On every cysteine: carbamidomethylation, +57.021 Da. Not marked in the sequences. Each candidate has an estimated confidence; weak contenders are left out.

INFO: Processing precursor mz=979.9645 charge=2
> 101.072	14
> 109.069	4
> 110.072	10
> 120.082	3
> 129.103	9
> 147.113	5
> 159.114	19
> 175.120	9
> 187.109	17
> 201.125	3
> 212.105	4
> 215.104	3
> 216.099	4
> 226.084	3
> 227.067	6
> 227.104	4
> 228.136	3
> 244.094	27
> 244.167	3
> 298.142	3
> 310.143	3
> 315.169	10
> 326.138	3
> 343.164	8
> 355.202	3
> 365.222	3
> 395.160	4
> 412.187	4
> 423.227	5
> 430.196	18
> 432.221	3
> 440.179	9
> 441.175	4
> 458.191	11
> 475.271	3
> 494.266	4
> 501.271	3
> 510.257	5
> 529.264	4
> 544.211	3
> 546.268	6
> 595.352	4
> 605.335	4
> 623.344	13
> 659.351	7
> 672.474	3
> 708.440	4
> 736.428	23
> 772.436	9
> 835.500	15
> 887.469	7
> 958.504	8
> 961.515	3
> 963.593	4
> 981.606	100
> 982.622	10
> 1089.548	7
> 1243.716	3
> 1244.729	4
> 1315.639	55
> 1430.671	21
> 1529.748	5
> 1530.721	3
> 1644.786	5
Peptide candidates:
  SVQDVDPEMADILNQER	99%
Mods: none | Elemental formula: C80H131N23O32S | Error: +4.8 ppm | Intensity explained: 43% | Cleavages seen: 13 of 16 | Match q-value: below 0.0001
Peak identities:
> 101.072	14 Q immonium
> 109.069	4 unknown
> 110.072	10 unknown
> 120.082	3 unknown
> 129.103	9 unknown
> 147.113	5 unknown
> 159.114	19 a2
> 175.120	9 y1
> 187.109	17 b2
> 201.125	3 unknown
> 212.105	4 unknown
> 215.104	3 unknown
> 216.099	4 unknown
> 226.084	3 unknown
> 227.067	6 unknown
> 227.104	4 unknown
> 228.136	3 unknown
> 244.094	27 unknown
> 244.167	3 unknown
> 298.142	3 b3-NH3
> 310.143	3 unknown
> 315.169	10 b3
> 326.138	3 unknown
> 343.164	8 int. VQD
> 355.202	3 unknown
> 365.222	3 unknown
> 395.160	4 unknown
> 412.187	4 b4-H2O
> 423.227	5 unknown
> 430.196	18 b4
> 432.221	3 y3
> 440.179	9 unknown
> 441.175	4 unknown
> 458.191	11 int. QDVD
> 475.271	3 unknown
> 494.266	4 unknown
> 501.271	3 a5
> 510.257	5 unknown
> 529.264	4 b5
> 544.211	3 int. PEMAD
> 546.268	6 y4
> 595.352	4 unknown
> 605.335	4 unknown
> 623.344	13 unknown
> 659.351	7 y5
> 672.474	3 unknown
> 708.440	4 unknown
> 736.428	23 unknown
> 772.436	9 y6
> 835.500	15 unknown
> 887.469	7 y7
> 958.504	8 y8
> 961.515	3 unknown
> 963.593	4 unknown
> 981.606	100 unknown
> 982.622	10 unknown
> 1089.548	7 y9
> 1243.716	3 unknown
> 1244.729	4 unknown
> 1315.639	55 y11
> 1430.671	21 y12
> 1529.748	5 y13
> 1530.721	3 unknown
> 1644.786	5 unknown

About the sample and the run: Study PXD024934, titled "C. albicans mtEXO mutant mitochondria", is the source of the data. The sample was prepared from Candida albicans. The study examines how loss of the main mitochondrial RNA-degrading complex (mtEXO) changes the mitochondrial proteome of Candida albicans. Proteins from mitochondria isolated from mutant and control strains were compared by LC-MS/MS. Sample details: material: isolated mitochondria; extract: FASP trypsin digest. Peptides were produced with trypsin as the protease. Instrument: LTQ Orbitrap Elite, HCD.